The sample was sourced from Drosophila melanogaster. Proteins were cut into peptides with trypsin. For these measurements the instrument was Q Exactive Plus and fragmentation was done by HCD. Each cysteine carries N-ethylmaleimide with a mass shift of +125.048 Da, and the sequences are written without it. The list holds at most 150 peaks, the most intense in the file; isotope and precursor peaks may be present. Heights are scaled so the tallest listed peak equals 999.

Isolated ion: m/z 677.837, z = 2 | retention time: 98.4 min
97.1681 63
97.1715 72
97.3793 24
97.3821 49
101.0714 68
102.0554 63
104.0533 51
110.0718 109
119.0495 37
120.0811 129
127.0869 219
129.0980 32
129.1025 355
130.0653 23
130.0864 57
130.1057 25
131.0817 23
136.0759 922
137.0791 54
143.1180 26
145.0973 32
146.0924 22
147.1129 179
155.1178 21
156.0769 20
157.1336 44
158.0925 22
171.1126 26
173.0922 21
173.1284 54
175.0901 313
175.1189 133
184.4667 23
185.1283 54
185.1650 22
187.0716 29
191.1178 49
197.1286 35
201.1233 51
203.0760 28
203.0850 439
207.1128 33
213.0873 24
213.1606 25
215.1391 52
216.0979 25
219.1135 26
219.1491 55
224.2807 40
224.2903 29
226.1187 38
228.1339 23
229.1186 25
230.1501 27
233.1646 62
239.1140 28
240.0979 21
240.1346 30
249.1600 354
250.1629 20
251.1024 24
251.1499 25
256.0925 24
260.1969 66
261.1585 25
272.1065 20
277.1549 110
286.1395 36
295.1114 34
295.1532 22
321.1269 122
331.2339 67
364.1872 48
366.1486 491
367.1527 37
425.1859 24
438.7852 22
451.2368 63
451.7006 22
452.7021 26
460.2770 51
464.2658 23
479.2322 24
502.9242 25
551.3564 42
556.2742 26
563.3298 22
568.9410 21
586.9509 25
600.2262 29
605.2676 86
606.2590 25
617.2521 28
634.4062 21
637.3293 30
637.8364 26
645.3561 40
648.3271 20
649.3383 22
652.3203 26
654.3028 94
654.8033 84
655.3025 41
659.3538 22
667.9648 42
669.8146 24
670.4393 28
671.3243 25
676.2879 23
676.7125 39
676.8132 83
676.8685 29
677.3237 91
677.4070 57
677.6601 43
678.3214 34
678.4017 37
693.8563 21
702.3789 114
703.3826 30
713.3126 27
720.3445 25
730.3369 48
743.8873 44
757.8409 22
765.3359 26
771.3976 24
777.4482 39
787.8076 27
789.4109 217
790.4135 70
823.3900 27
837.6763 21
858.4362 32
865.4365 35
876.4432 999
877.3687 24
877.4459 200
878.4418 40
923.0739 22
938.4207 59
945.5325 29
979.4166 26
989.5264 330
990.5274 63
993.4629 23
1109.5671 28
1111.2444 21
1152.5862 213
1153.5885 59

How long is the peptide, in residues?
13 residues in total.

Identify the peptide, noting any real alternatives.
AMYISSGNAEALK [confident, 99%]

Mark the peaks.
immonium E: 102.06
immonium M: 104.05
y1-H2O: 129.10
y1-NH3: 130.09
y1-H2O 13C: 130.11
immonium Y: 136.08
immonium Y 13C: 137.08
y1: 147.11
internal AL-CO: 157.13
internal IS-CO: 173.13
a2: 175.09
internal AL: 185.13
internal IS: 201.12
b2: 203.09
internal YI-CO: 249.16
internal YI-CO 13C: 250.16
y2: 260.20
internal YI: 277.15
internal MY: 295.11
y3: 331.23
internal YIS: 364.19
b3: 366.15
b3 13C: 367.15
a4: 451.24
y4: 460.28
b4: 479.23
y6: 645.36
y7: 702.38
y7 13C: 703.38
y8-H2O: 771.40
y8: 789.41
y8 13C: 790.41
y9-H2O: 858.44
y9: 876.44
y9 13C: 877.45
y9 13C2: 878.44
y10: 989.53
y10 13C: 990.53
y11: 1152.59
y11 13C: 1153.59

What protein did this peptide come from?
Protein DOP1 homolog (CG15099, A1ZBE8), residues 385 to 397 (not unique: other genes encoding it, 1).

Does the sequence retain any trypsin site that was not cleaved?
No, none.

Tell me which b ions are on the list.
b2, b3 and b4.